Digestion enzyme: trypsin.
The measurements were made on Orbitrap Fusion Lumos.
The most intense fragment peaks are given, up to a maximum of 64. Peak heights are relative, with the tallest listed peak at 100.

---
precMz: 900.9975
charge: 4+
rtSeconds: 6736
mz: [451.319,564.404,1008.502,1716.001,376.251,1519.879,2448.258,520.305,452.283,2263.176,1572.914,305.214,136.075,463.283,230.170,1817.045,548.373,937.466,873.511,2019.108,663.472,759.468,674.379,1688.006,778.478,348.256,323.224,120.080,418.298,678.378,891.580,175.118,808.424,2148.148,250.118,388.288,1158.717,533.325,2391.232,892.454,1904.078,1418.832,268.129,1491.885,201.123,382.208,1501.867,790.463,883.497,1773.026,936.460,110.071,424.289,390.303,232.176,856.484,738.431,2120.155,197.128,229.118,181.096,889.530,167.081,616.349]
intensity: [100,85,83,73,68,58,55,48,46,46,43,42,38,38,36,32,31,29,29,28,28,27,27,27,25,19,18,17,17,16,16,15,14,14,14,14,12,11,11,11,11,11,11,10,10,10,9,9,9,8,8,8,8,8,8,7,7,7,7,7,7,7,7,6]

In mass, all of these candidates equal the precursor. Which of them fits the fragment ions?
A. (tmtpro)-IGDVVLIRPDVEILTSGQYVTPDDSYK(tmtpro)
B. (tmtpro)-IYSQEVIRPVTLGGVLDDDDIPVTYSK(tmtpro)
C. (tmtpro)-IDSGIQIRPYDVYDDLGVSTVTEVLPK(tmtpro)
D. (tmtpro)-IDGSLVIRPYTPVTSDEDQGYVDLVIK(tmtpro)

Option D, (tmtpro)-IDGSLVIRPYTPVTSDEDQGYVDLVIK(tmtpro). The counts of b and y ions that match are 2 for A, 3 for B, 5 for C and 19 for D.

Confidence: 99%
Ions assigned: imm Y = 136.08, PV internal = 197.13, SL internal = 201.12, DL internal = 229.12, intact tag = 305.21, a1 = 390.30, b1 = 418.30, y1 = 451.32, b2 = 533.33, y2 = 564.40, y3 = 663.47, b5 = 790.46, b6 = 889.53, y5 = 891.58, b8 = 1158.72, b10 = 1418.83, a11 = 1491.89, b11-H2O = 1501.87, b11 = 1519.88, a13 = 1688.01, b13 = 1716.00, b14 = 1817.05, b15 = 1904.08, b16 = 2019.11, a17 = 2120.16, b17 = 2148.15, b18 = 2263.18, b19 = 2391.23, b20 = 2448.26